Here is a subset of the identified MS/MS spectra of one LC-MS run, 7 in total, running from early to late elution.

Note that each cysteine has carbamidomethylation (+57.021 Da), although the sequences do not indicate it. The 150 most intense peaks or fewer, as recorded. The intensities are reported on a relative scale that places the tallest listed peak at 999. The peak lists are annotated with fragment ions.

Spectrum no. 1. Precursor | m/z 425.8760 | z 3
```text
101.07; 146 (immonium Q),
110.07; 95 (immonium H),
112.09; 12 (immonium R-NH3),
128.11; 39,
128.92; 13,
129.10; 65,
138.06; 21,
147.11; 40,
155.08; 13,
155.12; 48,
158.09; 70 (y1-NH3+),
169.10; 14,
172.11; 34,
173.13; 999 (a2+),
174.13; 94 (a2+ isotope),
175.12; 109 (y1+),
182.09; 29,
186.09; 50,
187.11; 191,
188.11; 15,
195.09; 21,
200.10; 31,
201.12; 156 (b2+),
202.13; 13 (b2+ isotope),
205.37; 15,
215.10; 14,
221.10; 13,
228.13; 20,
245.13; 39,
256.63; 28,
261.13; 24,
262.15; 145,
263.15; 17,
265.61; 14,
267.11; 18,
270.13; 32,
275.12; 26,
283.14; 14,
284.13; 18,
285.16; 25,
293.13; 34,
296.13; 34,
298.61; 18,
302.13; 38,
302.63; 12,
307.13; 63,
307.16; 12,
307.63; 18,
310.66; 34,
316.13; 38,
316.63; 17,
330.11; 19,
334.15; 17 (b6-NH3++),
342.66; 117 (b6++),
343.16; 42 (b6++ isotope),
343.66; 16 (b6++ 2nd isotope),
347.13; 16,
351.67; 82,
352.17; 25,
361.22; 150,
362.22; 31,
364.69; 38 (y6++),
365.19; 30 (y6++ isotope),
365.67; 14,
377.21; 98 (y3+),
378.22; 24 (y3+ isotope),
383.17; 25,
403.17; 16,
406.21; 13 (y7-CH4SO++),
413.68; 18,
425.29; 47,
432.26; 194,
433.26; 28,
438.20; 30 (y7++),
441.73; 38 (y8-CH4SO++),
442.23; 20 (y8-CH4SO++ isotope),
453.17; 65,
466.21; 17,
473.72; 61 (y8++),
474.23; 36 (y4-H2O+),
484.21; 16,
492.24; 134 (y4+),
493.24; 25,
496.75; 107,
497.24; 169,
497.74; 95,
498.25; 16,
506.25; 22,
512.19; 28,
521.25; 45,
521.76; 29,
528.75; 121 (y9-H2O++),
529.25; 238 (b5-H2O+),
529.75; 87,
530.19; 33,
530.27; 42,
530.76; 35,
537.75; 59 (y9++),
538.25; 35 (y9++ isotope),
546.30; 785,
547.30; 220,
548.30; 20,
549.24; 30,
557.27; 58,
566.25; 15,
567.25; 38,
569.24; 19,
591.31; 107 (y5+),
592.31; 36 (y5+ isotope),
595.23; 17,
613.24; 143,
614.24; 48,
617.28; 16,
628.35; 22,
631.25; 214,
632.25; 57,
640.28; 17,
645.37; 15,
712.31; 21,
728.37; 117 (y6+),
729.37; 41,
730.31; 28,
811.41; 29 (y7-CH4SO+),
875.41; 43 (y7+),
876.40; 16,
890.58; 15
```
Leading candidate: TVQAM[Oxidation]HVDTTR at M+1, 98%
Likely also present: TGHSM[Oxidation]TVNAVSR (3+), giving y2+ 262.15, y3+ 361.22, b4+ 383.17, y4+ 432.26, y5+ 546.30, b6+ 631.25

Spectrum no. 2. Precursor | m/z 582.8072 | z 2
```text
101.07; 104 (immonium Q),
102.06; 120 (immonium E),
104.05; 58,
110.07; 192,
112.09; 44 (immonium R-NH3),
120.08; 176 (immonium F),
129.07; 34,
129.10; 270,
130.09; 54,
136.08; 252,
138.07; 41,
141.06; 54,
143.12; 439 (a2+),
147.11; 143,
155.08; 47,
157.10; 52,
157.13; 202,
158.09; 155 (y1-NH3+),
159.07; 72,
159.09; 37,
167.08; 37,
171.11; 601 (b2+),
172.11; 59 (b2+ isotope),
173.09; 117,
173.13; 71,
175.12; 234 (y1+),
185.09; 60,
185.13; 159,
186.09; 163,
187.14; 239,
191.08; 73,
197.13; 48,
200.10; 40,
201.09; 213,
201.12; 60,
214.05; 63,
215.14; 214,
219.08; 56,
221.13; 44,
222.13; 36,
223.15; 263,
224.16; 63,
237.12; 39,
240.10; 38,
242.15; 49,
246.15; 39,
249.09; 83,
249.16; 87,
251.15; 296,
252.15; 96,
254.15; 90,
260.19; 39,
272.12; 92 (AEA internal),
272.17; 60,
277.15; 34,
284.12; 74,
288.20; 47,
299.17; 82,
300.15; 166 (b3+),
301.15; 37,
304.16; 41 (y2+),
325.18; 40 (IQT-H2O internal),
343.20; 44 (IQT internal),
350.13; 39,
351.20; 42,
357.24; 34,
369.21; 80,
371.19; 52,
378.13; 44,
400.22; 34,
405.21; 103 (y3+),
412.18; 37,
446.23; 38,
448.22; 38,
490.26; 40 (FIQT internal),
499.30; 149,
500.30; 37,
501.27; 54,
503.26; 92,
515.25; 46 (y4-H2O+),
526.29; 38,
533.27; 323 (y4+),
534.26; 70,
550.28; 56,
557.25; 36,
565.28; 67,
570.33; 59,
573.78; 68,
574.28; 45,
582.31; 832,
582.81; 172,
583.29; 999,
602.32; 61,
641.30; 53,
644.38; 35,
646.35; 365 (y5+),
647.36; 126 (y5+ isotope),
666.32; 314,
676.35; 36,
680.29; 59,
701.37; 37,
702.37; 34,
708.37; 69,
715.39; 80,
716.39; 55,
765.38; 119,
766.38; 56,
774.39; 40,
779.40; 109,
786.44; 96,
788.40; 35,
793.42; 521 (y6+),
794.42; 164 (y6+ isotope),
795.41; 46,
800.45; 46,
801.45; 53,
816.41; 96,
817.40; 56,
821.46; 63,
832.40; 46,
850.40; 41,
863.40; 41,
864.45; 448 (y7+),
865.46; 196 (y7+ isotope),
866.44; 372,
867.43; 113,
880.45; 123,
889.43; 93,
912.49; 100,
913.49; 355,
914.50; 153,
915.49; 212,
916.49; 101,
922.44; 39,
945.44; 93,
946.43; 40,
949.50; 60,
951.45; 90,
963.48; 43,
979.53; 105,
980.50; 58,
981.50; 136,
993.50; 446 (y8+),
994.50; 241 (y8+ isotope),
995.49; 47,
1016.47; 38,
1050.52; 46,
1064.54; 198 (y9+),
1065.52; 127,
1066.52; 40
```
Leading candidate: VAEAFIQTER at M+1, 99%

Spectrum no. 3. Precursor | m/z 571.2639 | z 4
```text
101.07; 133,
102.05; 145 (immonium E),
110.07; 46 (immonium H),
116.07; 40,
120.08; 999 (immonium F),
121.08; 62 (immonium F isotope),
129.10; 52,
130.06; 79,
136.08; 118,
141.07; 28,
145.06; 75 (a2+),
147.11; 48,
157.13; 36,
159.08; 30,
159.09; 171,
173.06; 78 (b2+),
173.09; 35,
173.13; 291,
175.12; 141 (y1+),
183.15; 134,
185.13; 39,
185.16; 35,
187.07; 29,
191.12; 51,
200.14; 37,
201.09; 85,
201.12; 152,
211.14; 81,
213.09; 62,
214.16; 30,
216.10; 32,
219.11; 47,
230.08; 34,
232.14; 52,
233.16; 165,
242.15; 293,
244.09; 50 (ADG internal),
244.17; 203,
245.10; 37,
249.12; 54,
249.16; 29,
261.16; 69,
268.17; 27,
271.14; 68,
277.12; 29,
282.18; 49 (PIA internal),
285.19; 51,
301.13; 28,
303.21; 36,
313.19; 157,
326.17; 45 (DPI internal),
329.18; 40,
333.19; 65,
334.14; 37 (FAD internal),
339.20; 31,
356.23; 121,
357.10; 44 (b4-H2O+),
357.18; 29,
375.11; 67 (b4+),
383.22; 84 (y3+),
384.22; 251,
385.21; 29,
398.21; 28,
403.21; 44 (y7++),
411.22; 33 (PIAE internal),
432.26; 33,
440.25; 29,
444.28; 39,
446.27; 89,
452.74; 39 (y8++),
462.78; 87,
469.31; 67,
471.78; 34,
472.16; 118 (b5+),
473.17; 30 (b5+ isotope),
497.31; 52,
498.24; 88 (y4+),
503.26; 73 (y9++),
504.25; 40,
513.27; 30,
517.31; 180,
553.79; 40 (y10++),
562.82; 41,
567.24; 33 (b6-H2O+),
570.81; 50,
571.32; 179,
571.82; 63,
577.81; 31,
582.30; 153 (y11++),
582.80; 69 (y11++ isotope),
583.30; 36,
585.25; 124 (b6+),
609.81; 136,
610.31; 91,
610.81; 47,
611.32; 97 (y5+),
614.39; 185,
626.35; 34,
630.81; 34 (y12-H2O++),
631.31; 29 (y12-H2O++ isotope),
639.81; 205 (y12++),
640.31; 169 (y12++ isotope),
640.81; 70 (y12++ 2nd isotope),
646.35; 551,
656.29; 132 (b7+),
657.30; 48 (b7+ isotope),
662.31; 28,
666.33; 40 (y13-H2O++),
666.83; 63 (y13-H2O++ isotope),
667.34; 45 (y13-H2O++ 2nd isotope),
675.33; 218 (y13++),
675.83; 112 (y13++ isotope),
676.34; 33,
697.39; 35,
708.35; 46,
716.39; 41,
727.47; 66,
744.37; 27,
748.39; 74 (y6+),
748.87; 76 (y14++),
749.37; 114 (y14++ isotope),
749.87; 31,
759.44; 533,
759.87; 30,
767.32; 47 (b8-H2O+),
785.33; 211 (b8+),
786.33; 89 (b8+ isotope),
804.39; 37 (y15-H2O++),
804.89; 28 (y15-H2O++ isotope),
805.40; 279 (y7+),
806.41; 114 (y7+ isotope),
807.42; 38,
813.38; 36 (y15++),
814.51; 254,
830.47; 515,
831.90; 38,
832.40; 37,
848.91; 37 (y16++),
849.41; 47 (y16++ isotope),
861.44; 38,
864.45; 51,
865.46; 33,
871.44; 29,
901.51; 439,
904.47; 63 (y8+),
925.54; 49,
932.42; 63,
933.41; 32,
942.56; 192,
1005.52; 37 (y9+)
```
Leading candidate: DGSDPIAEFADGTTVGHIDAHR at M+1, 90%

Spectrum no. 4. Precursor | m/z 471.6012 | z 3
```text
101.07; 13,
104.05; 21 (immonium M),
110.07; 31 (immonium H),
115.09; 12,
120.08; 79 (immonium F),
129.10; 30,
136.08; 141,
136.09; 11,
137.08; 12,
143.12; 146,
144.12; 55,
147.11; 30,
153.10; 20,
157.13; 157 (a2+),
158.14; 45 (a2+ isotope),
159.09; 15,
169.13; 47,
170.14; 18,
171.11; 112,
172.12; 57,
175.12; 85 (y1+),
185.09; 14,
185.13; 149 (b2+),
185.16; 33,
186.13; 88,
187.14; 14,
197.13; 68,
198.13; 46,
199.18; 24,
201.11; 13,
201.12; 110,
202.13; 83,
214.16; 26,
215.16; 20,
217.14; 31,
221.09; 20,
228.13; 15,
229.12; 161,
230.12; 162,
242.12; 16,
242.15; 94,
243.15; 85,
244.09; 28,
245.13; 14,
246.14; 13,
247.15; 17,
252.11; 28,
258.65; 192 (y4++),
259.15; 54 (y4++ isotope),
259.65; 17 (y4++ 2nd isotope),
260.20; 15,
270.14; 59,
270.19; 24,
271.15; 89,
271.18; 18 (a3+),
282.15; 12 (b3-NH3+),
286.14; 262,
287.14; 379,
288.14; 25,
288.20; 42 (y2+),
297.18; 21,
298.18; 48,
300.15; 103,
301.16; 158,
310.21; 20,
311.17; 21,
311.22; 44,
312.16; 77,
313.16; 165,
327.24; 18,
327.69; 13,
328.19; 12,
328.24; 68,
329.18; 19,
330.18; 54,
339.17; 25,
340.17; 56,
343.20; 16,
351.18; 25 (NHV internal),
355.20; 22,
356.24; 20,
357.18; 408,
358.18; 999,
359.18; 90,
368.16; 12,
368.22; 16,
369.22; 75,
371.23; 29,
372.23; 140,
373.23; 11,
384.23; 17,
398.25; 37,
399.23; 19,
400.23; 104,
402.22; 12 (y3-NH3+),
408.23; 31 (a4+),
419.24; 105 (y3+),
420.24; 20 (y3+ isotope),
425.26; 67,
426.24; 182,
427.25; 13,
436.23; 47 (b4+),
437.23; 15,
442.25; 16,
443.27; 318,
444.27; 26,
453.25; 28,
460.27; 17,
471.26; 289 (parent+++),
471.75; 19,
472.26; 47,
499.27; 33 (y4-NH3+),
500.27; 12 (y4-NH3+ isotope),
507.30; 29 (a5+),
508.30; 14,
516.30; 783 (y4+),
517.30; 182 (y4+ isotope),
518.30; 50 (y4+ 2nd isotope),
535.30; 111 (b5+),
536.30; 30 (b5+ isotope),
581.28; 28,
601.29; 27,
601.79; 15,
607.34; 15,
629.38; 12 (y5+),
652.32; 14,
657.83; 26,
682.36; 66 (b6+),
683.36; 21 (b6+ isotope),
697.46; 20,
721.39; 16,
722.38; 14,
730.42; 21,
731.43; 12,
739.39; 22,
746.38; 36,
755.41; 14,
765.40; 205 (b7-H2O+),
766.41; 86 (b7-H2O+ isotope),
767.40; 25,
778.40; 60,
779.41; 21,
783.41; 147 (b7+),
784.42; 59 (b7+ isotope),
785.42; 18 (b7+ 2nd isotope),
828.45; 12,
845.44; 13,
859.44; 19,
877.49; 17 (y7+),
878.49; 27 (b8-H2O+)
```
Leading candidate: AINHVFTIPMLR at M+1, 99%

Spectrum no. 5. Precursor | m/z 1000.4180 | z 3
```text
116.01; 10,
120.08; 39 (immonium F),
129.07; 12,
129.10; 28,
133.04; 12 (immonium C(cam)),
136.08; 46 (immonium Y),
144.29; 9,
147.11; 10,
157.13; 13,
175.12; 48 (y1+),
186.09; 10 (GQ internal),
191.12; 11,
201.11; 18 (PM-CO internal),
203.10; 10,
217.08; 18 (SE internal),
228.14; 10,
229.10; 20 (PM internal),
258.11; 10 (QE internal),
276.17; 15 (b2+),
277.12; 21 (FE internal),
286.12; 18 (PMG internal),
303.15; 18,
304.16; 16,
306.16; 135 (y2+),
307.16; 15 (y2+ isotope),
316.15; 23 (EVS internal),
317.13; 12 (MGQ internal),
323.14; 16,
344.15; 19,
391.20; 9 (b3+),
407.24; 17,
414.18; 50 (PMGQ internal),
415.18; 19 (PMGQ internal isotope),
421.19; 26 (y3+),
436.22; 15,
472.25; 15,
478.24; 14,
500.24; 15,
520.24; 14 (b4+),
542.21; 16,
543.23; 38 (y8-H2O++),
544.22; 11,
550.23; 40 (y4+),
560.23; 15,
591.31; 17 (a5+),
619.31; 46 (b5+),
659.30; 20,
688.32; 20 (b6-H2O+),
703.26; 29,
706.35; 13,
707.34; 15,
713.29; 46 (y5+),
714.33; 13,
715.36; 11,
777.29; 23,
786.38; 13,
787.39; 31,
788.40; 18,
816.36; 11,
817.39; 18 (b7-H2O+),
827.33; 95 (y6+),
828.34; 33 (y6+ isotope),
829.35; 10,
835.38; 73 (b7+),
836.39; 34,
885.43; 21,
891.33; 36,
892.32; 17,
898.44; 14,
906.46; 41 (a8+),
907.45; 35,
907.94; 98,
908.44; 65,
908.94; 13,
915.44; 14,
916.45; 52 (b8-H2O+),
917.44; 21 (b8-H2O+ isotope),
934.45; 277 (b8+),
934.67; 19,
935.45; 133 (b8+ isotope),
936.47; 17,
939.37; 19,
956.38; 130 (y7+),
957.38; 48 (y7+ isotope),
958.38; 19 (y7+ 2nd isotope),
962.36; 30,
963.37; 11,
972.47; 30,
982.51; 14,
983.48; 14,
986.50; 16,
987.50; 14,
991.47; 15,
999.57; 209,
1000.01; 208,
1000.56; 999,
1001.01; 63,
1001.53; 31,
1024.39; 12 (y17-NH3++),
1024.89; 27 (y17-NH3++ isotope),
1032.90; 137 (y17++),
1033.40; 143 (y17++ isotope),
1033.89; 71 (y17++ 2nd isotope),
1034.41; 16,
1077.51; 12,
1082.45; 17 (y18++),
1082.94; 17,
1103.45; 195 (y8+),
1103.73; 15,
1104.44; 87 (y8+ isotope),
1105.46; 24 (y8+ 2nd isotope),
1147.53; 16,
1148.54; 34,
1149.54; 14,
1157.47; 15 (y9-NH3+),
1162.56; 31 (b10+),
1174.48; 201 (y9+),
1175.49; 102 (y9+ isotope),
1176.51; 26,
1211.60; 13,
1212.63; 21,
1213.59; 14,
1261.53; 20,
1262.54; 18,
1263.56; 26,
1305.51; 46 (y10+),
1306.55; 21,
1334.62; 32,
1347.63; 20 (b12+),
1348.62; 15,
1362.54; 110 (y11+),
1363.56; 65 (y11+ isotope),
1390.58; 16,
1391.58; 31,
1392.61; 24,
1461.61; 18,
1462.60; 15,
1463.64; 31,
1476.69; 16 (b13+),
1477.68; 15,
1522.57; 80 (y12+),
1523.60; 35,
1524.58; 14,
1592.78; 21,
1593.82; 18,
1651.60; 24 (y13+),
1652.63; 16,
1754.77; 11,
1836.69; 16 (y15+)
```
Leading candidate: FKDEVSEVPMGQECGMAFENYEDMR at M+1, 99%

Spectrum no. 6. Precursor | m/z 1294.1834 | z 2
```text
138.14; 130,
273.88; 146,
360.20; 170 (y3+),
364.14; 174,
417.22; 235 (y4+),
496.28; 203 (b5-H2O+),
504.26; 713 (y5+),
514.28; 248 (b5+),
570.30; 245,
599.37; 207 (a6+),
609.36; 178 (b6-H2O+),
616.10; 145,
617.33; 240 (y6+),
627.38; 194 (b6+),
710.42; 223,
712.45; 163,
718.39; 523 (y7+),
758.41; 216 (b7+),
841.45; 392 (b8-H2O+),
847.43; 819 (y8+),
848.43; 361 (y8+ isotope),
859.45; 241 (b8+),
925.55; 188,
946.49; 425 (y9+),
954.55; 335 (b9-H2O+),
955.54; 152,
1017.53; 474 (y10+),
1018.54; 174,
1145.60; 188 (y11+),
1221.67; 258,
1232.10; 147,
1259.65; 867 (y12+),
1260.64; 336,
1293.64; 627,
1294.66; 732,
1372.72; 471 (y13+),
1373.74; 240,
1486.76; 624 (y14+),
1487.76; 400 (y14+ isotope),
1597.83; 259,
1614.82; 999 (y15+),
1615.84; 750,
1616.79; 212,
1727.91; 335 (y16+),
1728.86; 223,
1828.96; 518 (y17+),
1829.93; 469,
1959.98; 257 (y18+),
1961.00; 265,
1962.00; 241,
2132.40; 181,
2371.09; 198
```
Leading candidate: LTELGLMTIQNINQAVETLSGGQR at M+1, 99%

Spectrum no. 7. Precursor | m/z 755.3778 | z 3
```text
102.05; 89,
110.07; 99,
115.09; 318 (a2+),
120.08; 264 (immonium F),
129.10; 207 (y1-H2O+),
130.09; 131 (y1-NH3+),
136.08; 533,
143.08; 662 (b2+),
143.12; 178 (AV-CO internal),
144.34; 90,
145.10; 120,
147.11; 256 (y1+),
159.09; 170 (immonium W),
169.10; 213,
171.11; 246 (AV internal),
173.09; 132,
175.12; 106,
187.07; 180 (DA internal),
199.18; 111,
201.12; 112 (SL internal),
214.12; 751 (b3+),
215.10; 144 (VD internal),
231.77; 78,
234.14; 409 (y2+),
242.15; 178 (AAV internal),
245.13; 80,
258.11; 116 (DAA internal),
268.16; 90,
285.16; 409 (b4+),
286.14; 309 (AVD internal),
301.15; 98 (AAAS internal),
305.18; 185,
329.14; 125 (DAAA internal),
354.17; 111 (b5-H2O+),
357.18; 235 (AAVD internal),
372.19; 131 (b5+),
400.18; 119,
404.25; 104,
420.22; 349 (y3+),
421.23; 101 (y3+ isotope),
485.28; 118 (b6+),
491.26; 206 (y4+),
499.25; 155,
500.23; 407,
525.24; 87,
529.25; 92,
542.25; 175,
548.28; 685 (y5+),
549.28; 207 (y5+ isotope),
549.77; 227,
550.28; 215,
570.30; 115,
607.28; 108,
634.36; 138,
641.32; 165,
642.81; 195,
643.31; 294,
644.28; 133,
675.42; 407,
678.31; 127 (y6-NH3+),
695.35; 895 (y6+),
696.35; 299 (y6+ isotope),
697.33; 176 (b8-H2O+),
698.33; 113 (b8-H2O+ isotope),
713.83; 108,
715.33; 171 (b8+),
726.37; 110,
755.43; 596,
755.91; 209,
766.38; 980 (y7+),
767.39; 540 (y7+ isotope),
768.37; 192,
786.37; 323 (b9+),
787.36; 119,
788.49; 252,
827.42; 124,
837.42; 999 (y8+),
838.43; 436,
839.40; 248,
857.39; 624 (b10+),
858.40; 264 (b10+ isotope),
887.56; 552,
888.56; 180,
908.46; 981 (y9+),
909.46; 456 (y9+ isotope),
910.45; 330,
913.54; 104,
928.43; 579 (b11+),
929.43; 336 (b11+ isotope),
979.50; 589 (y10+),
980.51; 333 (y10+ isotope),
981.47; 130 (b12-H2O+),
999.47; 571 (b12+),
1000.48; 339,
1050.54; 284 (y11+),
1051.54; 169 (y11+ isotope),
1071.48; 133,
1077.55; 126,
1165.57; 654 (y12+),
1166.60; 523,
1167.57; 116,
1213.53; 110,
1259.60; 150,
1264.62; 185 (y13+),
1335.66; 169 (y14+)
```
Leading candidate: AAAASLDDAAAAVDAAAAAFGAWSK at M+1, 99%

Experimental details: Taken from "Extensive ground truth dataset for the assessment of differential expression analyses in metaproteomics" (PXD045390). A ground-truth metaproteomics dataset built to benchmark statistical methods for differential protein abundance. Six microbes were grown in biological quadruplicate under one or two conditions (temperature, light, medium, or closely related strains) and their peptides were mixed at defined ratios into three background matrices (mouse feces, sterile corn root, gnotobiotic mouse feces), giving 13 mixes of different complexity in quadruplicate; pure cultures were also measured. Digestion of the proteins employed trypsin. The peptide ions were fragmented by HCD; the mass spectrometer was Orbitrap Exploris 480.